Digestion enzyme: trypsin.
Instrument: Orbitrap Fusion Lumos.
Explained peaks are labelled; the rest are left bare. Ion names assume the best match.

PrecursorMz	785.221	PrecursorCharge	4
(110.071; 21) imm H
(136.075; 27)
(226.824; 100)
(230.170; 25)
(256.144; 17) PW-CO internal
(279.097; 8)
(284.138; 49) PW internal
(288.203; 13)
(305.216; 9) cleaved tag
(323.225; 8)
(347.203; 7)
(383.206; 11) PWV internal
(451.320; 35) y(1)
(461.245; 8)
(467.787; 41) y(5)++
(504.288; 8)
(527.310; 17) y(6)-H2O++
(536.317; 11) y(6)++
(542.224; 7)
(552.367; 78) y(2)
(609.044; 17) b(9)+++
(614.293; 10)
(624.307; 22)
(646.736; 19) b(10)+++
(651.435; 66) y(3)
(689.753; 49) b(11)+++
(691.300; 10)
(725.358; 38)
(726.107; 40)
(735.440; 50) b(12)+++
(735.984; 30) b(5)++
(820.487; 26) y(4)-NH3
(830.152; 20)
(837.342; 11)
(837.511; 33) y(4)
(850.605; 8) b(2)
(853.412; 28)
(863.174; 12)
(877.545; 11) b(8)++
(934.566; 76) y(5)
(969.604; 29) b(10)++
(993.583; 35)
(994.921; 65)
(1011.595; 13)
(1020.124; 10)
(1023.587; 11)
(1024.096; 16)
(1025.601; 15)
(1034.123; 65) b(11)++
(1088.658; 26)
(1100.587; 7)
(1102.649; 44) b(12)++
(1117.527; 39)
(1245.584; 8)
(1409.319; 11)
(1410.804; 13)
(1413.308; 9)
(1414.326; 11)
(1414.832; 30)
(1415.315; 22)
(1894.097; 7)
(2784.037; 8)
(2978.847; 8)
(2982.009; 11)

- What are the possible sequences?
  (tmtpro)-K(tmtpro)LGMK(tmtpro)PGEAIEHPWVTK(tmtpro) (prob. 99%)

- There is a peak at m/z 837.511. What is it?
  The ion y(4) accounts for m/z 837.511: the last 4 residues (WVTK), charge 1+.

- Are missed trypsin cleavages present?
  The missed-cleavage count is 1, with no cut after K1.